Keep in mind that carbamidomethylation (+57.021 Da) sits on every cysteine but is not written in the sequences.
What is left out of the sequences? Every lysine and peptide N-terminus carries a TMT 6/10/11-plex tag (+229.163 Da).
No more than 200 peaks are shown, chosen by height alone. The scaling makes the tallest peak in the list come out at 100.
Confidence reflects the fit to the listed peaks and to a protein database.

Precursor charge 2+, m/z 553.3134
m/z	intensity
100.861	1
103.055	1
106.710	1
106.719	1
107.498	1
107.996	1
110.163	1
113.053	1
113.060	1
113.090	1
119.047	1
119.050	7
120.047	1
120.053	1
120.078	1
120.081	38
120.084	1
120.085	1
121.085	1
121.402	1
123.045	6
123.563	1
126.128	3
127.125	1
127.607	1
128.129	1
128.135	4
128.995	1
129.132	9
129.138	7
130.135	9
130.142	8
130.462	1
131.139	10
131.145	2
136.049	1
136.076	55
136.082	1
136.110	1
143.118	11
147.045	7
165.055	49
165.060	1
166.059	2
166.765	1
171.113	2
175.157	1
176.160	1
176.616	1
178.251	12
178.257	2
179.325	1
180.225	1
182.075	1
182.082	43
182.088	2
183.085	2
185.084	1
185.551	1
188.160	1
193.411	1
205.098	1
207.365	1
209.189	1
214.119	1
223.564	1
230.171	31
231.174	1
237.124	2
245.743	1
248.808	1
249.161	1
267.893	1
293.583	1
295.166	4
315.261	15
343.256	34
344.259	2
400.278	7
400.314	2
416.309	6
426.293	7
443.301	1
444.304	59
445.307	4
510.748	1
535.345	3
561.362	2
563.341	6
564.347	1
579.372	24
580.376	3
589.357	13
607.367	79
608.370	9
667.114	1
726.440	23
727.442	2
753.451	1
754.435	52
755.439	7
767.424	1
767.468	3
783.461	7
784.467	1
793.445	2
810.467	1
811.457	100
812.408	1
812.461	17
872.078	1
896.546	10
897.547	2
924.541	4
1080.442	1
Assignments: immonium F = 120.081, immonium F 13C = 121.085, reporter ion = 126.128, reporter ion = 127.125, reporter ion = 128.129, reporter ion = 128.135, reporter ion = 129.132, reporter ion = 129.138, reporter ion = 130.135, reporter ion = 130.142, reporter ion = 131.139, reporter ion = 131.145, immonium Y = 136.076, int GL-CO = 143.118, int GL = 171.113, y1+ = 182.082, y1+ 13C = 183.085, int FG = 205.098, tag ion = 230.171, tag ion 13C = 231.174, y2+ = 295.166, a1+ = 315.261, b1+ = 343.256, b1+ 13C = 344.259, a2+ = 416.309, b2-H2O+ = 426.293, b2+ = 444.304, b2+ 13C = 445.307, a3+ = 579.372, a3+ 13C = 580.376, b3-H2O+ = 589.357, b3+ = 607.367, b3+ 13C = 608.370, a4+ = 726.440, a4+ 13C = 727.442, b4+ = 754.435, b4+ 13C = 755.439, a5+ = 783.461, a5+ 13C = 784.467, b5-H2O+ = 793.445, b5+ = 811.457, b5+ 13C = 812.461, a6+ = 896.546, a6+ 13C = 897.547, b6+ = 924.541
Top candidate: LTYFGLY
Conf.: 0.99
Mods: only the fixed ones | Molecular formula: C53[13C]4H81N8[15N]O13 | Monoisotopic mass: 1104.6058 Da | Bonds covered: 6 of 6 | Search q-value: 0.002 | Source protein: Amidophosphoribosyltransferase (purF, B8FP02) | Taxon: Desulfitobacterium hafniense | Measured neutral mass: 1104.612 Da | Specificity: one end was not made by the enzyme | Residues whose order the peaks leave open: none

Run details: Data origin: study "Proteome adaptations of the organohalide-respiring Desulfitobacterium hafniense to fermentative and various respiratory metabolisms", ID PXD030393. The sample was sourced from Desulfitobacterium hafniense DCB-2. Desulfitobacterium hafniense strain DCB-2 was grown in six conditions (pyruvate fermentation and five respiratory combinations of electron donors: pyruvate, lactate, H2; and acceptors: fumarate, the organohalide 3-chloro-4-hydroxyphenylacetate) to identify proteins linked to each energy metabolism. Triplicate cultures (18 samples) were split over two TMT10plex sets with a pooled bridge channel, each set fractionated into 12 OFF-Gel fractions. The proteins had been digested by trypsin. Acquisition: HCD on Orbitrap Fusion Lumos.